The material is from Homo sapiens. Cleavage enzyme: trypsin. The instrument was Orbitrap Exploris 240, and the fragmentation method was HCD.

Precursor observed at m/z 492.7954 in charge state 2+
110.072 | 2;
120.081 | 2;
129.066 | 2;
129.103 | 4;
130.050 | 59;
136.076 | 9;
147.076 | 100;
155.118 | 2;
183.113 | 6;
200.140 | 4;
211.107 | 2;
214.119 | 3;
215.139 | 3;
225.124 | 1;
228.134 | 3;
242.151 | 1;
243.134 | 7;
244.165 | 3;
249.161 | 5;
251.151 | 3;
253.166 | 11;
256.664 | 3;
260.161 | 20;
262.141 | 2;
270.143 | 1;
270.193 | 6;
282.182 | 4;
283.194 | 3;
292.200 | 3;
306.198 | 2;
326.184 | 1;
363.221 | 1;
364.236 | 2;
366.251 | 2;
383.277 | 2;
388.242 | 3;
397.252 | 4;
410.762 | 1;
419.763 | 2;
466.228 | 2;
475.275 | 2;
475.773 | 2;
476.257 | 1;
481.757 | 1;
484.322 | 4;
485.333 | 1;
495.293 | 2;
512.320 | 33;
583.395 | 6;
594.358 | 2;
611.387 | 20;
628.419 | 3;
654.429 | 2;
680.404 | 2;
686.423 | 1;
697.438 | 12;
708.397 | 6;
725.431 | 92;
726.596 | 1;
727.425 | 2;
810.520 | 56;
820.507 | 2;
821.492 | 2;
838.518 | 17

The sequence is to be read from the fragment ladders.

From precursor m/z 492.7954 and charge 2+, the neutral mass comes to 983.576 Da.

b ions in order from the N-terminus, measured from a proton (1.007):
b2 270.193: +269.186 = tentatively L/I + R, order unknown
b3 383.277: +113.084 = L/I
b4 512.320: +129.043 = E
b5 611.387: +99.067 = V
b6 725.431: +114.044 = N
b7 838.518: +113.087 = L/I
From the end of the b ladder to the whole peptide (MH+, less water): 128.05 = Q

Putting the steps together: [269.186]LEVNLQ. This is not a full sequence. Leu and Ile weigh the same, so both are written L.

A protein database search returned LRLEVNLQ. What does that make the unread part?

269.186: LR, 269.185 by calculation
Calculated mass 983.576 Da; observed 983.576 Da.

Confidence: 0.99
Identified fragments:
m/z 129.066: y1-H2O
m/z 130.050: y1-NH3
m/z 147.076: y1
m/z 200.140: int NL-CO
m/z 214.119: int VN
m/z 228.134: int NL
m/z 242.151: y2-H2O
m/z 243.134: y2-NH3
m/z 253.166: b2-NH3
m/z 256.664: b4 2+
m/z 260.161: y2
m/z 270.193: b2
m/z 306.198: b5 2+
m/z 363.221: b6 2+
m/z 366.251: b3-NH3
m/z 383.277: b3
m/z 419.763: b7 2+
m/z 484.322: a4
m/z 495.293: b4-NH3
m/z 512.320: b4
m/z 583.395: a5
m/z 594.358: b5-NH3
m/z 611.387: b5
m/z 697.438: a6
m/z 725.431: b6
m/z 810.520: a7
m/z 820.507: b7-H2O
m/z 821.492: b7-NH3
m/z 838.518: b7